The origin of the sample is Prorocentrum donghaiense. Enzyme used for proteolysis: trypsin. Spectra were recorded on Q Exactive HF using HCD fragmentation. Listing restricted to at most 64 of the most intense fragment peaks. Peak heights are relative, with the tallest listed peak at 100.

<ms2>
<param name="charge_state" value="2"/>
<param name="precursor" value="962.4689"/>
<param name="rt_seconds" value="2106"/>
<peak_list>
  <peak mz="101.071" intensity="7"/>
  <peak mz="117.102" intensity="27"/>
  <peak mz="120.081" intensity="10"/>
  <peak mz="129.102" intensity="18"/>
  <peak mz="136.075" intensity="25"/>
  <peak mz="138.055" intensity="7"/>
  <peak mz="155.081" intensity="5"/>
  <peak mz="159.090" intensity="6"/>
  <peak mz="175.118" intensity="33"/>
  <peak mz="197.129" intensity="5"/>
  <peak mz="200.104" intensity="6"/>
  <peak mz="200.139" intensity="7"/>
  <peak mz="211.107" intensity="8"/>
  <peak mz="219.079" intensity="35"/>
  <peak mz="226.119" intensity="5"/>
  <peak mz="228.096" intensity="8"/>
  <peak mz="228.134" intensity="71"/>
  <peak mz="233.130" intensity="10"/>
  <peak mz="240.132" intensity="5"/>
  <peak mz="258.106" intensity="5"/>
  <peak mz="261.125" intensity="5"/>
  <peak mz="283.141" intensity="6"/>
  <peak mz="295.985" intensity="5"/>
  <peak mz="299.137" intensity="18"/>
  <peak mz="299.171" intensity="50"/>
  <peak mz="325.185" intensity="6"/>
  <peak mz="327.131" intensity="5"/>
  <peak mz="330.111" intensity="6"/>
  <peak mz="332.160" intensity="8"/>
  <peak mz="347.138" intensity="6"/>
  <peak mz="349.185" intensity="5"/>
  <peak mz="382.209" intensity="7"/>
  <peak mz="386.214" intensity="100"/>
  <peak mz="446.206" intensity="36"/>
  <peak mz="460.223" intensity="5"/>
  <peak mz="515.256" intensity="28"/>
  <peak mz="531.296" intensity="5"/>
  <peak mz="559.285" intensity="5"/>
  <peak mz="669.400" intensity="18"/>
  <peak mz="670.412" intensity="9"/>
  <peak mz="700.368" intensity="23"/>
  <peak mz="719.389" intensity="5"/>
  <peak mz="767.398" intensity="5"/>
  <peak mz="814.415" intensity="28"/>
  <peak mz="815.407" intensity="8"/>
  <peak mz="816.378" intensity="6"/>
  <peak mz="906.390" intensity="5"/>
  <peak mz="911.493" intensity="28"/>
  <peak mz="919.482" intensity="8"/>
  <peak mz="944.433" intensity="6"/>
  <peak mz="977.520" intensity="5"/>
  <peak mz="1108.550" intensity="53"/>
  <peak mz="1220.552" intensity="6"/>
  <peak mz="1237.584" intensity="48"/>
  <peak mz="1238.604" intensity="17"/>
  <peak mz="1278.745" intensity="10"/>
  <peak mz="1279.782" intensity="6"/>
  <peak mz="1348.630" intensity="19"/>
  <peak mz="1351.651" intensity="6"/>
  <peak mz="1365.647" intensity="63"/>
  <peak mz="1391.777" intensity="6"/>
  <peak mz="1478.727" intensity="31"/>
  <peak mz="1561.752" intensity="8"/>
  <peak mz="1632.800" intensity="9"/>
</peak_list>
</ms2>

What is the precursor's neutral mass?
Taking the proton mass 1.00728 off the m/z and then multiplying by 2 gives 1922.923 Da.

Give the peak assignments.
175.12 y1 | 386.21 y3 | 515.26 y4 | 700.37 y6 | 814.42 y7 | 1108.55 y9 | 1237.58 y10 | 1365.65 y11 | 1478.73 y12 | 228.13 b2 | 299.17 b3 | 446.21 b4 | 559.29 b5 | 1348.63 y11-NH3 | 1632.80 y14-CH4SO | 211.11 b2-NH3 | 382.21 b4-CH4SO | 200.14 a2 | 531.30 a5 | 200.10 QA internal | 219.08 AM[+15.9949] internal | 233.13 M[+15.9949]I-CO internal | 258.11 QE internal | 261.13 M[+15.9949]I internal | 332.16 AM[+15.9949]I internal | 347.14 QAM[+15.9949] internal | 460.22 QAM[+15.9949]I internal | 101.07 Imm-Q | 120.08 Imm-F

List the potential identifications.
1. VQAM[+15.9949]IQEFFNGKEPNR (0.99)

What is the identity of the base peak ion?
That peak, m/z 386.214, is y3: the last 3 residues (PNR), charge 1+.

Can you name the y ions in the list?
y1, y3, y4, y6, y7, y9, y10, y11 and y12.

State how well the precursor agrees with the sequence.
The deviation from the calculated m/z of 962.4727 is -4.0 ppm.

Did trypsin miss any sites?
After K12; 1 in total.